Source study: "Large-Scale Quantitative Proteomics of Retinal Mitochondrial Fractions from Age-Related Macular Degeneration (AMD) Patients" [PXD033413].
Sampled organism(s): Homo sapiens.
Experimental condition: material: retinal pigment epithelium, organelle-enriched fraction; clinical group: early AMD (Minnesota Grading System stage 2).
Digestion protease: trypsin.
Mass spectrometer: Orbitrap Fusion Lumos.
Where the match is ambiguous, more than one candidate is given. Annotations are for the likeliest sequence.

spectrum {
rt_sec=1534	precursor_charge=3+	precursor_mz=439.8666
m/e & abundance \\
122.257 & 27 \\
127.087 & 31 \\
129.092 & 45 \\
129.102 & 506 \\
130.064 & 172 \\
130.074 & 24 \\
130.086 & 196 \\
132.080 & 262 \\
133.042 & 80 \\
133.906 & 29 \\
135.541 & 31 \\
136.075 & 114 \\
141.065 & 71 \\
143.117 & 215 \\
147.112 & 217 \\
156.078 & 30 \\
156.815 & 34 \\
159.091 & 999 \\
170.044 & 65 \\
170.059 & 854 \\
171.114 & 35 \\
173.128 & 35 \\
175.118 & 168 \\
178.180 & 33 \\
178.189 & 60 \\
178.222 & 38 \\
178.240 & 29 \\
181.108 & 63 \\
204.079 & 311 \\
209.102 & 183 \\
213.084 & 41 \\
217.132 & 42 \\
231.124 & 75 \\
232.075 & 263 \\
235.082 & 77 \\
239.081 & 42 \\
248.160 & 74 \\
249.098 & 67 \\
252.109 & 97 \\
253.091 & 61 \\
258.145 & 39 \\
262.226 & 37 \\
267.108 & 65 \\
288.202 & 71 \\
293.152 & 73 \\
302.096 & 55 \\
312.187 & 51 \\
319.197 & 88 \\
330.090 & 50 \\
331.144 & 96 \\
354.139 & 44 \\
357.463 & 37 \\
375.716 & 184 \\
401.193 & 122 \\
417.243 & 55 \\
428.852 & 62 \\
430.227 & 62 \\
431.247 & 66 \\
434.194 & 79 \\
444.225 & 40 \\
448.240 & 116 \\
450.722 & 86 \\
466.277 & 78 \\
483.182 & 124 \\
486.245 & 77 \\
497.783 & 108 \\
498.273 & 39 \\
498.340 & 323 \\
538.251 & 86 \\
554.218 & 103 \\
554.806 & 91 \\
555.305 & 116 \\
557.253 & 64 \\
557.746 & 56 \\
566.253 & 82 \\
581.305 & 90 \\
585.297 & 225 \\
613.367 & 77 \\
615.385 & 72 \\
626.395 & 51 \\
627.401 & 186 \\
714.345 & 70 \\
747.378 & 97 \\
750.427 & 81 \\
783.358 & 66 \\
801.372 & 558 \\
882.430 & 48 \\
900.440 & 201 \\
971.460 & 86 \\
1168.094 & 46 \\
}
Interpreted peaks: y1 (147.11); y2 (248.16); y3 (319.20); y4 (448.24); y5 (585.30); y5^2+ (293.15); y6 (714.35); y7 (801.37); y7^2+ (401.19); y8 (900.44); y8^2+ (450.72); y9 (971.46); y9^2+ (486.25); y10^2+ (566.25); y1-H2O (129.10); y1-NH3 (130.09); y4-H2O (430.23); y7-H2O (783.36); y8-H2O (882.43); y10-H2O^2+ (557.25); y10-NH3^2+ (557.75); prec-NH3^3+ (434.19); internal-AVS (258.15); internal-C(cam)AV (331.14); internal-SEH (354.14); internal-SEHE (483.18); immonium C(cam) (133.04); immonium W (159.09)
Call: WC(cam)AVSEHEATK, probability 99%
Molecular formula: C56H84N16O19S | Intensity explained: 42% | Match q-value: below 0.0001 | From protein: Serotransferrin (TF, P02787) | Taxon: Homo sapiens | Neutral mass: 1316.578 Da | Order not shown by the fragments: none